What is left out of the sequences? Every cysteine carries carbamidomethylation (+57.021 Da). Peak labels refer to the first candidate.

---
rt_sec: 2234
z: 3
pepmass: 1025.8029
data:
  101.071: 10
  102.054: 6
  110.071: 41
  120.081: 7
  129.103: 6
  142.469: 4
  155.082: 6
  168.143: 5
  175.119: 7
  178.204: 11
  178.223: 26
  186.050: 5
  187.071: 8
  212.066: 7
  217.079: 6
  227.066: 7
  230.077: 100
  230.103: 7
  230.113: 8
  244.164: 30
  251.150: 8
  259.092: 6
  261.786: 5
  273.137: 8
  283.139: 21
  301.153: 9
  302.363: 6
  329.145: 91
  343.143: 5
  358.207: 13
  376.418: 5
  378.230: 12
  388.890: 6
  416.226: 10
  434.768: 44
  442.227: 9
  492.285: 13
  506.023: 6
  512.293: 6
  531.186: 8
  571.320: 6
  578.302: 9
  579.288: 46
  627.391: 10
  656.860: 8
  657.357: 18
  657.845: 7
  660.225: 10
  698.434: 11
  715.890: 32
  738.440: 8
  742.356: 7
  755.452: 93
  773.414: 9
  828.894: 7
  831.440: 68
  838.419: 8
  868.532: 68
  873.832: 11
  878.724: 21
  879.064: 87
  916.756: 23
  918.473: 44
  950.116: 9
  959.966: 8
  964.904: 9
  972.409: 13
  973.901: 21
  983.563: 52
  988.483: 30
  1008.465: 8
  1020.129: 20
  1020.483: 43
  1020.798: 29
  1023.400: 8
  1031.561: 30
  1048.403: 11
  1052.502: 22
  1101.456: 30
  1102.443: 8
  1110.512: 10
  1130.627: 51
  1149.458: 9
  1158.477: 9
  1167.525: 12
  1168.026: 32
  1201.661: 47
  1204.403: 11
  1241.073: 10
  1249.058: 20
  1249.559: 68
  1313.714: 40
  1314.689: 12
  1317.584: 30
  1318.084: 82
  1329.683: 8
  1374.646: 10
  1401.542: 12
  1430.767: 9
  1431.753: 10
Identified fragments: 244.164 (y2); 358.207 (y3); 627.391 (y5); 698.434 (y6); 755.452 (y7); 378.230 (y7++); 868.532 (y8); 434.768 (y8++); 983.563 (y9); 492.285 (y9++); 1130.627 (y10); 1201.661 (y11); 1430.767 (y13); 715.890 (y13++); 773.414 (y14++); 1052.502 (y20++); 1167.525 (y22++); 1249.058 (y23++); 1317.584 (y24++); 230.077 (b2); 329.145 (b3); 442.227 (b4); 579.288 (b5); 742.356 (b6); 972.409 (b8); 1101.456 (b9); 1158.477 (b10); 1401.542 (b13); 873.832 (b16++); 129.103 (y1-H2O); 656.860 (y12-NH3++); 212.066 (b2-H2O); 301.153 (a3); 1020.129 (precursor-NH3+++); 187.071 (int EG); 217.079 (int DT); 230.113 (int TQ); 251.150 (int IH); 259.092 (int EE); 531.186 (int HYDD); 101.071 (Q immonium); 102.054 (E immonium); 110.071 (H immonium); 120.081 (F immonium); 1102.443 (b9 iso1); 1168.026 (y22++ iso1); 1318.084 (y24++ iso1); 1431.753 (y13 iso1)
Call: DNVIHYDDEGGGEEDTQAFDIGALRNPK (99%)
Modified residues: none
Molecular formula: C130H195N37O50
Intensity explained: 58%

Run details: Sample conditions: run type: standard; material: synthetic tryptic peptide pool. Spectra were recorded on Orbitrap Fusion ETD using HCD fragmentation. These are synthetic peptides, not a digest.